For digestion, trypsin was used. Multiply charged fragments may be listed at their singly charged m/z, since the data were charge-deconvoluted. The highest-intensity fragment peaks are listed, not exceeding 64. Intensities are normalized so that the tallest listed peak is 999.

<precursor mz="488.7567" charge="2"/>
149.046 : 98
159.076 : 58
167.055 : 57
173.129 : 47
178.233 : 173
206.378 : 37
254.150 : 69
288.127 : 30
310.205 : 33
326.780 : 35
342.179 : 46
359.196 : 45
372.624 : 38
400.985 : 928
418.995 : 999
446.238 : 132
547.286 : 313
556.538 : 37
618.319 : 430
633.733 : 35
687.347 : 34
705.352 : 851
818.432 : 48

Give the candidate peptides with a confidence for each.
* ASLSATSPSR	99%

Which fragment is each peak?
mz,ion
446.238,y4
547.286,y5 +T
705.352,y7 +SA
818.432,y8 +L
159.076,b2 +AS
359.196,b4 +LS
618.319,b7 +ATS
342.179,y3-17
687.347,y7-18
254.150,b3-18

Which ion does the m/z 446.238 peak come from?
m/z 446.238: y4, the last 4 residues (SPSR), charge 1+.

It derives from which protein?
4a-hydroxytetrahydrobiopterin dehydratase (LOC113506732, A0A7E5WXZ9, Trichoplusia ni), residues 36 to 45.

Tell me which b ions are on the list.
b2, b4 and b7.

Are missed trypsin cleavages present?
Missed sites: 0.